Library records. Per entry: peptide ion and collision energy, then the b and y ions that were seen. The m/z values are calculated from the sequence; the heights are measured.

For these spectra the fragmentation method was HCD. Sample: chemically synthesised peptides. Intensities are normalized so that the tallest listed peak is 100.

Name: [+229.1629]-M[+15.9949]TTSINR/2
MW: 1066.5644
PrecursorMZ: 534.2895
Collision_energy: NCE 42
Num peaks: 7
175.119 90 y1+
289.162 8 y2+
402.246 7 y3+
489.278 26 y4+
590.326 100 y5+
666.333 18 b4+
691.373 35 y6+

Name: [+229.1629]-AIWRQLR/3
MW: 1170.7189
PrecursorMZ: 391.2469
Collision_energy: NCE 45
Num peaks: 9
175.119 64 y1+
288.203 12 y2+
301.207 100 b1+
378.740 7 b4++
379.725 2 y5++
414.291 31 b2+
416.262 14 y3+
436.267 2 y6++
600.371 5 b3+

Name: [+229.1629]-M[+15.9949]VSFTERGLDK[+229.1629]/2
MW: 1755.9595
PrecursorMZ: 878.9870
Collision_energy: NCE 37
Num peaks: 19
376.276 100 y1+
377.206 6 b1+
409.258 8 y5++
473.780 8 y6++
476.274 4 b2+
491.303 6 y2+
597.838 16 y8++
641.354 6 y9++
661.408 15 y4+
690.888 9 y10++
691.353 17 b10++
811.422 6 b5+
817.509 16 y5+
940.465 3 b6+
946.552 4 y6+
1047.600 7 y7+
1194.668 7 y8+
1281.700 14 y9+
1380.768 12 y10+

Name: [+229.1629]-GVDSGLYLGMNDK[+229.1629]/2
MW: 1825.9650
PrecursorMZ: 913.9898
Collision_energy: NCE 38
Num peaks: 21
287.192 23 b1+
376.276 100 y1+
386.260 14 b2+
491.303 10 y2+
501.287 68 b3+
588.319 13 b4+
605.346 15 y3+
645.341 28 b5+
736.386 9 y4+
758.425 31 b6+
793.408 25 y5+
906.492 13 y6+
921.488 35 b7+
1034.572 13 b8+
1069.555 13 y7+
1091.593 9 b9+
1182.639 6 y8+
1222.634 6 b10+
1239.661 5 y9+
1326.693 6 y10+
1451.704 7 b12+

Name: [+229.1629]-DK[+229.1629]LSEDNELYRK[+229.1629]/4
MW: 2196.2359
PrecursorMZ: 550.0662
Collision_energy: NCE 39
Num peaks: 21
345.197 32 b1+
348.224 3 y3++
351.731 13 b2++
376.276 45 y1+
404.766 39 y4++
408.273 18 b3++
451.789 11 b4++
469.287 5 y5++
516.310 18 b5++
526.309 76 y6++
573.824 100 b6++
583.822 15 y7++
607.996 3 b11+++
618.356 19 y11+++
630.845 49 b7++
648.343 4 y8++
691.859 13 y9++
695.367 57 b8++
748.401 11 y10++
751.909 11 b9++
833.440 5 b10++

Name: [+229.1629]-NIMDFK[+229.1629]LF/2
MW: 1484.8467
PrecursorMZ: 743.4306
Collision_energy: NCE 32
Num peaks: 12
344.213 38 b1+
457.297 34 b2+
588.338 17 b3+
604.349 57 b6++
636.428 13 y3+
660.891 73 b7++
703.365 100 b4+
783.497 73 y4+
850.433 10 b5+
898.524 19 y5+
1029.564 26 y6+
1142.648 21 y7+

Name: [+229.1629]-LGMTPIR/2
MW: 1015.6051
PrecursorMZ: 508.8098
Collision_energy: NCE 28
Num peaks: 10
175.119 100 y1+
343.254 24 b1+
385.256 7 y3+
400.276 5 b2+
486.303 10 y4+
531.316 15 b3+
617.344 4 y5+
632.364 53 b4+
674.365 24 y6+
842.501 35 b6+

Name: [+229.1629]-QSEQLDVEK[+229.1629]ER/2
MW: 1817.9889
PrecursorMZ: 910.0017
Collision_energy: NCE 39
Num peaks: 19
175.119 81 y1+
304.162 9 y2+
358.229 82 b1+
445.261 37 b2+
574.303 51 b3+
661.419 45 y3+
702.362 48 b4+
731.391 5 y10++
790.462 14 y4+
815.446 16 b5+
889.530 100 y5+
930.473 73 b6+
1004.557 13 y6+
1029.541 10 b7+
1117.641 13 y7+
1158.584 13 b8+
1245.700 13 y8+
1374.743 6 y9+
1461.775 15 y10+

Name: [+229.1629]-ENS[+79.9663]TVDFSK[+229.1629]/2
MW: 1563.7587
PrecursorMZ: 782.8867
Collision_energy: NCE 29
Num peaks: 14
359.213 23 b1+
376.276 25 y1+
463.308 15 y2+
473.256 16 b2+
610.376 60 y3+
725.403 100 y4+
741.302 2 b4+
824.472 9 y5+
840.370 5 b5+
925.519 21 y6+
955.397 14 b6+
1092.518 3 y7+
1189.498 2 b8+
1206.561 2 y8+